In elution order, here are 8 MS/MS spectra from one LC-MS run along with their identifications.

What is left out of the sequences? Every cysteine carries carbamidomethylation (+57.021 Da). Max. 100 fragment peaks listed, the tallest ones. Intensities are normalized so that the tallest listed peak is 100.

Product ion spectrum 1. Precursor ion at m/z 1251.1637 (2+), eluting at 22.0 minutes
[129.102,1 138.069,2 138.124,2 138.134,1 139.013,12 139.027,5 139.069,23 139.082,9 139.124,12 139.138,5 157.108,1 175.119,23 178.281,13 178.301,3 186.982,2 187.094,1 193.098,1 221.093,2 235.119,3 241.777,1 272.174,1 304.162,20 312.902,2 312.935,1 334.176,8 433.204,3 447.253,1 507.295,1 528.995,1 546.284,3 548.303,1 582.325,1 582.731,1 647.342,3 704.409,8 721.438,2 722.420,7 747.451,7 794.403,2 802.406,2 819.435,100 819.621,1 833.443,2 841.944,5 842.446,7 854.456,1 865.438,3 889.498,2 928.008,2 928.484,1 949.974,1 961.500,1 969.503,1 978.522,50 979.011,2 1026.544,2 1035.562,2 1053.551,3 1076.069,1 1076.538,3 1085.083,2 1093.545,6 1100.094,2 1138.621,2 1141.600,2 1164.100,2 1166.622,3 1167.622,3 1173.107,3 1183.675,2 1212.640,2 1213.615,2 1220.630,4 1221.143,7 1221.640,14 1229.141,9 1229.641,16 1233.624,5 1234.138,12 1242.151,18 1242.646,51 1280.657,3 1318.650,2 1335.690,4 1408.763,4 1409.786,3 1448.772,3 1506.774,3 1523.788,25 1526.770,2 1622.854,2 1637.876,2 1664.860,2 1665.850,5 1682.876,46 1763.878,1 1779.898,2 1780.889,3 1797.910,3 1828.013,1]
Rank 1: GYLLTRDPHLNKDLAFTLEER
Estimated probability: 99%
Residues whose order the peaks leave open: G1-Y2, P8-H9
Peaks accounted for: y1-18 = 157.11, y1 = 175.12, a2 = 193.10, b2 = 221.09, int PH = 235.12, y2 = 304.16, b3 = 334.18, y3 = 433.20, b4 = 447.25, y4 = 546.28, b5 = 548.30, y5 = 647.34, b6 = 704.41, y6 = 794.40, b7-17 = 802.41, b7 = 819.44, y14-17^2+ = 833.44, y14^2+ = 841.94, y14^2+ iso1 = 842.45, b15^2+ = 854.46, y7 = 865.44, b16^2+ = 928.01, y8-17 = 961.50, b17-18^2+ = 969.50, y8 = 978.52, b18-17^2+ = 1026.54, b9 = 1053.55, y18-17^2+ = 1076.07, y9-17 = 1076.54, y9 = 1093.55, b20^2+ = 1164.10, b10 = 1166.62, b10 iso1 = 1167.62, y10 = 1221.64, prec-18^2+ = 1242.15, prec-17^2+ = 1242.65, b11 = 1280.66, y11-17 = 1318.65, y11 = 1335.69, b12 = 1408.76, y12 = 1448.77, b13-17 = 1506.77, b13 = 1523.79, y14-18 = 1664.86, y14-17 = 1665.85, y14 = 1682.88, y15-18 = 1779.90, y15-17 = 1780.89, y15 = 1797.91

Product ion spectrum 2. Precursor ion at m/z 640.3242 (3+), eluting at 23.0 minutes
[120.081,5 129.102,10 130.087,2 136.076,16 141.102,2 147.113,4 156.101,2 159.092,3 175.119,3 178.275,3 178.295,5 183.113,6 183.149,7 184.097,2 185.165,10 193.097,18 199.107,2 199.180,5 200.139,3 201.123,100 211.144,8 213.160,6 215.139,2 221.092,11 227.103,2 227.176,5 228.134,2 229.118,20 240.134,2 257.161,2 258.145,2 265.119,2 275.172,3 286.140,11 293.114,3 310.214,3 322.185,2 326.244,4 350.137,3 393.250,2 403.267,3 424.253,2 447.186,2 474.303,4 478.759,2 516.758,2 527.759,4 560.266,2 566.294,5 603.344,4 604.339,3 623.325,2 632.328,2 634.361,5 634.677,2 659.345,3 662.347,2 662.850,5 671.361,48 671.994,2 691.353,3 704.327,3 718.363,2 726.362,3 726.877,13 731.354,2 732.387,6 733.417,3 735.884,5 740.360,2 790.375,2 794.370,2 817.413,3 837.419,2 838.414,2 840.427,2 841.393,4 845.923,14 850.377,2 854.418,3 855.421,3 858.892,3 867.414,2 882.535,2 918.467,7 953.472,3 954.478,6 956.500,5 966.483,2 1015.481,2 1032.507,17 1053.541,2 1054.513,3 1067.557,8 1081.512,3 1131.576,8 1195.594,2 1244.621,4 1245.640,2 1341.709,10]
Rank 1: DLGYEPLVNWEEAKQK
Estimated probability: 99%
Residues whose order the peaks leave open: D1-L2, P6-L7
Peaks accounted for: y1-18 = 129.10, y1-17 = 130.09, imm Y = 136.08, y1 = 147.11, imm W = 159.09, int PL-28 = 183.15, int GY-28 = 193.10, int EP-28 = 199.11, int AK = 200.14, a2 = 201.12, int PL = 211.14, int GY = 221.09, int EP = 227.10, b2 = 229.12, y2-18 = 257.16, a3 = 258.15, int YE-28 = 265.12, y2 = 275.17, b3 = 286.14, int YE = 293.11, int PLV = 310.21, int GYE = 350.14, y3 = 403.27, int PLVN = 424.25, int GYEP = 447.19, y4 = 474.30, y8^2+ = 516.76, y9^2+ = 566.29, y5 = 603.34, y11-18^2+ = 662.35, y11-17^2+ = 662.85, y11^2+ = 671.36, y12-18^2+ = 726.88, y6 = 732.39, y12^2+ = 735.88, y13^2+ = 817.41, y14-17^2+ = 837.42, y14^2+ = 845.92, y7 = 918.47, y8-17 = 1015.48, y8 = 1032.51, y9 = 1131.58, y11 = 1341.71
Likely also present: IVLLDSSLEYK, 2+, precursor 640.36. Ions: b2 = 213.16, b3 = 326.24, y6 = 726.36, y7 = 841.39, y8 = 954.48, y9 = 1067.56

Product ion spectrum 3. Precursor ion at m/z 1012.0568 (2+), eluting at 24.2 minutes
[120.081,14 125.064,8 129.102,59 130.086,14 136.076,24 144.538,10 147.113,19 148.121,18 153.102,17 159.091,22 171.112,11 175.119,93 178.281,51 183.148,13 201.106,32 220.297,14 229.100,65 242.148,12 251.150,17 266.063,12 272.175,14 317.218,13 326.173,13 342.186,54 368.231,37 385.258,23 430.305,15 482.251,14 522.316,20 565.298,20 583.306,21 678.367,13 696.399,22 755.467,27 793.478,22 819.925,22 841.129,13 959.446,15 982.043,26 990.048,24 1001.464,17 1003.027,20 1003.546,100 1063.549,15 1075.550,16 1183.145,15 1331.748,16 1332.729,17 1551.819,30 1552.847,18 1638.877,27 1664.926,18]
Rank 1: PMILGYWNVRGLTHPIR
Estimated probability: 90%
Residues whose order the peaks leave open: P1-M2, L4-R10, G11-T13, P15-I16
Peaks accounted for: imm Y = 136.08, imm W = 159.09, int LG = 171.11, y1 = 175.12, a2 = 201.11, b2 = 229.10, b3 = 342.19, y3-17 = 368.23, y3 = 385.26, y4 = 522.32, y7 = 793.48, b14^2+ = 819.93, prec-17^2+ = 1003.55, y11-17 = 1331.75, y13-17 = 1551.82, b14 = 1638.88, y14-17 = 1664.93

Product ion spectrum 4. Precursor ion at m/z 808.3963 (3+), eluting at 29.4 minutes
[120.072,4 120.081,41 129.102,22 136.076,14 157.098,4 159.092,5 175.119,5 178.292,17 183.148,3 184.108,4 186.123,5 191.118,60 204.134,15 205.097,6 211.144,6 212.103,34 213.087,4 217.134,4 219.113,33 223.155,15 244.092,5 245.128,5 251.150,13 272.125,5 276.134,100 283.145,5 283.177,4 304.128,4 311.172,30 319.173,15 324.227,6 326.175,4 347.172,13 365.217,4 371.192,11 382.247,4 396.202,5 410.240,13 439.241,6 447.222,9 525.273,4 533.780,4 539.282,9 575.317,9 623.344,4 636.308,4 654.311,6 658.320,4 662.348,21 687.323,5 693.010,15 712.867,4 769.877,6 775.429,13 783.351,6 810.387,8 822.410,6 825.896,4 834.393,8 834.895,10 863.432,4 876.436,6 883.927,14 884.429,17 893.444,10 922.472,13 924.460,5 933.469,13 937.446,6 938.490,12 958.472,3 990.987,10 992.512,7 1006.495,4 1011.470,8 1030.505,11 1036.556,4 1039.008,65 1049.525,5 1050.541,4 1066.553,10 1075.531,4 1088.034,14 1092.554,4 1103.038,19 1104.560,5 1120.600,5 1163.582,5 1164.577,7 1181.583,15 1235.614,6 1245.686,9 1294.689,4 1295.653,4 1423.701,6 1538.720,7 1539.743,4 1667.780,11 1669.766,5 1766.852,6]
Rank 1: AFGAPNVVEDEIDQYLSKQDGK
Estimated probability: 99%
Residues whose order the peaks leave open: A1-F2, P5-N6, E11-I12, Q19-D20, G21-K22
Peaks accounted for: imm F = 120.08, y1-18 = 129.10, imm Y = 136.08, int PN-28 = 184.11, y2-18 = 186.12, a2 = 191.12, y2 = 204.13, int FG = 205.10, int PN = 212.10, b2 = 219.11, int DQ = 244.09, b3 = 276.13, int PNV = 311.17, b4 = 347.17, int PNVV = 410.24, y4 = 447.22, y9-17^2+ = 525.27, y9^2+ = 533.78, int PNVVE = 539.28, y5 = 575.32, int PNVVED = 654.31, y6 = 662.35, y13^2+ = 769.88, y7 = 775.43, y14^2+ = 834.39, y14^2+ iso1 = 834.90, y15^2+ = 883.93, y15^2+ iso1 = 884.43, y16-18^2+ = 924.46, y16^2+ = 933.47, y8 = 938.49, y18-17^2+ = 1030.51, y18^2+ = 1039.01, y9-17 = 1049.53, y9 = 1066.55, y20^2+ = 1103.04, y10-18 = 1163.58, y10-18 iso1 = 1164.58, y10 = 1181.58, y12 = 1423.70, y13 = 1538.72, y14 = 1667.78, y15 = 1766.85

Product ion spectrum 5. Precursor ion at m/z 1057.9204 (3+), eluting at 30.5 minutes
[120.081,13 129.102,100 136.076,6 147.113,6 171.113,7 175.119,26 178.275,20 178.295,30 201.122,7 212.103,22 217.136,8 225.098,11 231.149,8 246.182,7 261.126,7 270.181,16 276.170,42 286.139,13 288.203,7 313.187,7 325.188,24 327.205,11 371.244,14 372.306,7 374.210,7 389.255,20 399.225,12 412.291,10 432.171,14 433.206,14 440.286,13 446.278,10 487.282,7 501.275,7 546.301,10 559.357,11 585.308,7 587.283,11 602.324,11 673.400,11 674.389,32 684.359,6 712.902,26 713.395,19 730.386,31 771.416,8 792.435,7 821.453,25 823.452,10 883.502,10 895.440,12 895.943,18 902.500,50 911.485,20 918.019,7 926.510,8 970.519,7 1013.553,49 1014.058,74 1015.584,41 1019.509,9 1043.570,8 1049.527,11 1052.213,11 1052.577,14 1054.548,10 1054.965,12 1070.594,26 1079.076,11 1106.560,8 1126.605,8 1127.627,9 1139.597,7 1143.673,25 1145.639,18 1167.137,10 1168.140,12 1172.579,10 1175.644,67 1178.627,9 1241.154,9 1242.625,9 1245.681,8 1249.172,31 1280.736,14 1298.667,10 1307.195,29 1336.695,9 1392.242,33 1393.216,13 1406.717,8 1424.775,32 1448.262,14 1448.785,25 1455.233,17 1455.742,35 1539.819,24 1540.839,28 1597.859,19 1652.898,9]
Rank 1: FKLGLDFPNLPYLIDGSHKITQSNAILR via the M+1 peak
Estimated probability: 90%
Residues whose order the peaks leave open: F1-K2, P8-L10, P11-Y12, G16-S17, T21-Q22, S23-I26
Peaks accounted for: imm F = 120.08, imm Y = 136.08, y1 = 175.12, b2 = 276.17, int GLD = 286.14, y2 = 288.20, int PNL = 325.19, b3-18 = 371.24, b3 = 389.26, int LGLD = 399.23, int KLGL = 412.29, int GLDF = 433.21, b4 = 446.28, b5 = 559.36, y6 = 673.40, b6 = 674.39, y13^2+ = 712.90, b7 = 821.45, y16^2+ = 883.50, y8 = 902.50, y18^2+ = 1013.55, y18^2+ iso1 = 1014.06, y9 = 1015.58, b20-17^2+ = 1126.61, b10-18 = 1127.63, y10 = 1143.67, b10 = 1145.64, y21-17^2+ = 1167.14, y21^2+ = 1175.64, b22-17^2+ = 1241.15, y22^2+ = 1249.17, y11 = 1280.74, y13 = 1424.78, y26^2+ = 1448.26, y14 = 1539.82, y15 = 1652.90

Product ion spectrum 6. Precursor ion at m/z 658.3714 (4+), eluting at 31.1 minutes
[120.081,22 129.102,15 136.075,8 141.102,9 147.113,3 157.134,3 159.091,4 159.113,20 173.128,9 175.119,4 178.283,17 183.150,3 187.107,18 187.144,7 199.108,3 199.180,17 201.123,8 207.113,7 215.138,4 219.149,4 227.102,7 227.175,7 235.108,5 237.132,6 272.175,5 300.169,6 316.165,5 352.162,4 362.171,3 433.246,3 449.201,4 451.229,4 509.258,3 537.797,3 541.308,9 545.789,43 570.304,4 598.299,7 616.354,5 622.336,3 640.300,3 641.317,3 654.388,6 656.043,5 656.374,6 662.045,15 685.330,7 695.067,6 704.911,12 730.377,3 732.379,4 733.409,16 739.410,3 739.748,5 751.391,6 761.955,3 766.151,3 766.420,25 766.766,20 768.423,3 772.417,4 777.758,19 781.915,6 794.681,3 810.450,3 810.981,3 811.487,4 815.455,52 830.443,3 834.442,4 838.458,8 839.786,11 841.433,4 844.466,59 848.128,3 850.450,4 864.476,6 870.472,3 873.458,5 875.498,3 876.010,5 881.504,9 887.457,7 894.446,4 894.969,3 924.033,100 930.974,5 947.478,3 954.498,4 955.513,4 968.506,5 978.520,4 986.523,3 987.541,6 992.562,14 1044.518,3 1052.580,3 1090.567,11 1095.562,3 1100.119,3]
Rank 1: VSFVDVHPEVIPVQLWGLVGQRR
Estimated probability: 99%
Residues whose order the peaks leave open: F3-V4, V10-I11, V13-R22
Peaks accounted for: imm F = 120.08, imm W = 159.09, a2 = 159.11, y1 = 175.12, b2 = 187.11, int PE-28 = 199.11, int SF-28 = 207.11, int PE = 227.10, int SF = 235.11, int VH = 237.13, int LW-28 = 272.18, int LW = 300.17, b3-18 = 316.17, int DVH = 352.16, int FVD = 362.17, b4 = 433.25, int SFVD = 449.20, int VDVH = 451.23, y16^3+ = 616.35, y11^2+ = 656.37, y17^3+ = 662.05, y18^3+ = 695.07, y12^2+ = 704.91, y19^3+ = 733.41, y14^2+ = 810.98, y14^2+ iso1 = 811.49, y21^3+ = 815.46, y22^3+ = 844.47, y15^2+ = 875.50, y16^2+ = 924.03, y17^2+ = 992.56

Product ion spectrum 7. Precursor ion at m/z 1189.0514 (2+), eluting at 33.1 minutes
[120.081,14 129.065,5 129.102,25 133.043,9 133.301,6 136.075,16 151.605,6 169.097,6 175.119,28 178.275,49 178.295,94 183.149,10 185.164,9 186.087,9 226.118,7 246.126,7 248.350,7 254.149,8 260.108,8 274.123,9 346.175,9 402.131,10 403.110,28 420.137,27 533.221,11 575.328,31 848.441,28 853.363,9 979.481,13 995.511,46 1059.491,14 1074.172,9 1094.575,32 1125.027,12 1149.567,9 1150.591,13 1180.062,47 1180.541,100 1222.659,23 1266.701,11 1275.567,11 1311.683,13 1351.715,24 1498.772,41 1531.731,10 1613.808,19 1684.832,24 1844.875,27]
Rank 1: QMCICADFEKVFCIGPVFR
Estimated probability: 99%
Residues whose order the peaks leave open: C13-I14, G15-F18
Peaks accounted for: imm F = 120.08, imm C(cam) = 133.04, y1 = 175.12, int CI-28 = 246.13, int GPV = 254.15, b2 = 260.11, int CI = 274.12, b3-18 = 402.13, b3-17 = 403.11, b3 = 420.14, b4 = 533.22, y5 = 575.33, y7 = 848.44, y16^2+ = 979.48, y8 = 995.51, y17^2+ = 1059.49, y9 = 1094.58, y18^2+ = 1125.03, prec-18^2+ = 1180.06, prec-17^2+ = 1180.54, y10 = 1222.66, y11 = 1351.72, y12 = 1498.77, y13 = 1613.81, y14 = 1684.83, y15 = 1844.88

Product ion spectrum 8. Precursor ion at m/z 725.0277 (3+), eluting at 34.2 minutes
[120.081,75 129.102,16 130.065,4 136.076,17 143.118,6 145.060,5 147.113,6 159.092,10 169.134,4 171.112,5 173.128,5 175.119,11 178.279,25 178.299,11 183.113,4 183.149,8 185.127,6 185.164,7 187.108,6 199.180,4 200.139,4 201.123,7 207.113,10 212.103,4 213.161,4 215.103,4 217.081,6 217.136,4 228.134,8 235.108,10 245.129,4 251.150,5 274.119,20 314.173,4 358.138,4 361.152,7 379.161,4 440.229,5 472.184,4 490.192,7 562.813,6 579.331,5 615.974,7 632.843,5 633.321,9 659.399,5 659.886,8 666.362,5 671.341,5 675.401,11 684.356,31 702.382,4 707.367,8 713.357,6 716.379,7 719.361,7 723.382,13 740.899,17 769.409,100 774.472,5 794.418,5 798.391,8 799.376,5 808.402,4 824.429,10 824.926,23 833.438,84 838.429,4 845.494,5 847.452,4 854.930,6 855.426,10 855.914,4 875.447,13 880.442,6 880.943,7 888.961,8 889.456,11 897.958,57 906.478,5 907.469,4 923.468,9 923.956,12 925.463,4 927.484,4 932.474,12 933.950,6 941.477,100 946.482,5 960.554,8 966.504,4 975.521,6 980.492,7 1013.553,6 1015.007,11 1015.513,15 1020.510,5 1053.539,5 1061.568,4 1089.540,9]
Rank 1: GSFSEQGINEFLRELSFGR
Estimated probability: 99%
Residues whose order the peaks leave open: G1-S2, N9-E10, F11-G18
Peaks accounted for: imm F = 120.08, b2 = 145.06, int LS-28 = 173.13, y1 = 175.12, int LS-18 = 183.11, int LS = 201.12, int SF-28 = 207.11, int SE = 217.08, int SF = 235.11, b3-18 = 274.12, b4-18 = 361.15, b4 = 379.16, b5-18 = 490.19, y9^2+ = 562.81, y11^2+ = 684.36, y12^2+ = 740.90, y13^2+ = 769.41, y14-18^2+ = 824.43, y14-17^2+ = 824.93, y14^2+ = 833.44, y15-18^2+ = 888.96, y15-18^2+ iso1 = 889.46, y15^2+ = 897.96, y16-18^2+ = 932.47, y16^2+ = 941.48, y17^2+ = 1015.01
Likely also present: VAGMDVELTVEER, 2+, precursor 724.36. Ions: b2 = 171.11, b3 = 228.13, y5 = 633.32, y7 = 875.45, b10 = 1015.51, y9 = 1089.54

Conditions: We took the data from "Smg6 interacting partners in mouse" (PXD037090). Source organism: Mus musculus. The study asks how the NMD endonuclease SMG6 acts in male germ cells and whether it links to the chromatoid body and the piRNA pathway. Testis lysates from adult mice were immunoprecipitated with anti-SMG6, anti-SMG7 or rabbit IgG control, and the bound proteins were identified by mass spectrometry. Recorded for this sample: material: chromatoid body from testis; genotype: Smg6 germ-cell conditional knockout (Ngn3-Cre); extract: DDX4 immunoprecipitation (chromatoid body isolation). The enzyme used for digestion was trypsin. Peptides were fragmented with HCD and the spectra were recorded on LTQ Orbitrap Elite.